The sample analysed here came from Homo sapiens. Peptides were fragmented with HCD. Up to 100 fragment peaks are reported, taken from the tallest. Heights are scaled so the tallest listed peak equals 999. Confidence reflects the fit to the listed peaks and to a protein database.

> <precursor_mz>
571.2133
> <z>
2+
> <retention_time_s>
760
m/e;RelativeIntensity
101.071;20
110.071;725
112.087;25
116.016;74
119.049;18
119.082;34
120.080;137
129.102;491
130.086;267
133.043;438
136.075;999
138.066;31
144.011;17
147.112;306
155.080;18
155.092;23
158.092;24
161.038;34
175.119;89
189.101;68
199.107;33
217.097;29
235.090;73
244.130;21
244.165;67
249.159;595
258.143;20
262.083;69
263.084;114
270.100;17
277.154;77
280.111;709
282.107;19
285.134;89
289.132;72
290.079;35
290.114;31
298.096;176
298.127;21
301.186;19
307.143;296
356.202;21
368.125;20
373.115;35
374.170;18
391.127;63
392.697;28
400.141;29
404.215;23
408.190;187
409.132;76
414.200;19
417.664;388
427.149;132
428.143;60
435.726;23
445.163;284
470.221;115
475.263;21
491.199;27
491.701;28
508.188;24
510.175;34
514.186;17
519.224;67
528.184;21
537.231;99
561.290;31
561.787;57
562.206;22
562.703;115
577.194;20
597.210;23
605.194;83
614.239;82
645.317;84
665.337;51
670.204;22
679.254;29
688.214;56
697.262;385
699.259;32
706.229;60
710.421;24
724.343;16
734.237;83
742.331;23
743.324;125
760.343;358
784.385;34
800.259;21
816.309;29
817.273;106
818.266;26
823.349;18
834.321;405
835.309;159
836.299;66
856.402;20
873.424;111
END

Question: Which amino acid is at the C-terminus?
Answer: That is lysine (K).

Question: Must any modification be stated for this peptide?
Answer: Yes, carbamidomethylation on C1, carbamidomethylation on C4 and carbamidomethylation on C7.

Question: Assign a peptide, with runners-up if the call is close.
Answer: C[Carbamidomethyl]FHC[Carbamidomethyl]ETC[Carbamidomethyl]K, 99%

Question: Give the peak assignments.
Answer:
147.112 → y1
307.143 → y2
408.190 → y3
537.231 → y4
697.262 → y5
834.321 → y6
417.664 → y6²⁺
491.199 → y7²⁺
445.163 → b3
605.194 → b4
734.237 → b5
129.102 → y1-H2O
130.086 → y1-NH3
289.132 → y2-H2O
290.114 → y2-NH3
519.224 → y4-H2O
679.254 → y5-H2O
816.309 → y6-H2O
427.149 → b3-H2O
817.273 → b6-H2O
133.043 → a1
280.111 → a2
562.206 → prec-H2O²⁺
562.703 → prec-NH3²⁺
262.083 → internal TC[Carbamidomethyl]
270.100 → internal HC[Carbamidomethyl]-CO
285.134 → internal FH
290.079 → internal C[Carbamidomethyl]E
298.096 → internal HC[Carbamidomethyl]
373.115 → internal C[Carbamidomethyl]ET-H2O
391.127 → internal C[Carbamidomethyl]ET
528.184 → internal HC[Carbamidomethyl]ET
110.071 → Imm-H
120.080 → Imm-F
491.701 → y7²⁺ M+1

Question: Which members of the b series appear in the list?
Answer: b3, b4 and b5.

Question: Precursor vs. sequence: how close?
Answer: Referenced to the computed m/z of 571.2148, the error is -2.6 ppm.

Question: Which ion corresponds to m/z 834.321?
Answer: m/z 834.321 represents y6, namely the last 6 residues (HCETCK), charge 1+.